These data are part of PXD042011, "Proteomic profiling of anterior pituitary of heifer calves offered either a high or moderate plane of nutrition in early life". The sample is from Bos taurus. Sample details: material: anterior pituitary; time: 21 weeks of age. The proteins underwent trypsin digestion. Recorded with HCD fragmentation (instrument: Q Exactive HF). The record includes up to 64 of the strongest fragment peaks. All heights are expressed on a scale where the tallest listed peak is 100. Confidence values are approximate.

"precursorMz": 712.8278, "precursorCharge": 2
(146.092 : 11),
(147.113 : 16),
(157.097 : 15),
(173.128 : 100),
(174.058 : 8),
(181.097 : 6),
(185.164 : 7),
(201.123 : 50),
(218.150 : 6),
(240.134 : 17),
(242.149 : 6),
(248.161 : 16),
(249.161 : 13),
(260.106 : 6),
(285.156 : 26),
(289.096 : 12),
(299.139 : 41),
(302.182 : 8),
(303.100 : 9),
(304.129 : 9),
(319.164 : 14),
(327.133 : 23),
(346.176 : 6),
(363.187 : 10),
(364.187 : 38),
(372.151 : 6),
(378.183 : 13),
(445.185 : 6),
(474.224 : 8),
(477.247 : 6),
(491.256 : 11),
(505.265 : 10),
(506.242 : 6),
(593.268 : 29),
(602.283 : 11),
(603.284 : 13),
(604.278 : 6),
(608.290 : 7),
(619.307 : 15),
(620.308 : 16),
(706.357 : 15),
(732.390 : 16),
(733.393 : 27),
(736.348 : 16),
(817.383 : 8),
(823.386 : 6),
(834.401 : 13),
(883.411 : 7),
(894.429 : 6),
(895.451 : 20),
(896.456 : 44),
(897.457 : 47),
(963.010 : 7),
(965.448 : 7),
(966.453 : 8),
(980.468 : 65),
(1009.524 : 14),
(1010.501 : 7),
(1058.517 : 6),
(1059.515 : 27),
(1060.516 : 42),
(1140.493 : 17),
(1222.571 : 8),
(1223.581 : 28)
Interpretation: GVQC(cam)PFGAMC(cam)AVK (0.98)
Modifications: carbamidomethylation on C4 and carbamidomethylation on C10; Molecular formula: C60H97N17O17S3; Theoretical neutral mass: 1423.6410 Da; Cleavages seen: 8 of 12; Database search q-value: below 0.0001; Protein: Agrin (AGRN, A0A3Q1LTY7); Protein's organism: Bos taurus; Observed mass: 1423.641 Da
Ions assigned:
| m/z | ion |
|---|---|
| 980.468 | y9 |
| 285.156 | b3 |
| 1140.493 | y10 |
| 147.113 | y1 |
| 736.348 | y7 |
| 157.097 | b2 |
| 608.290 | y5 |
| 883.411 | y8 |
| 477.247 | y4 |
| 445.185 | b4 |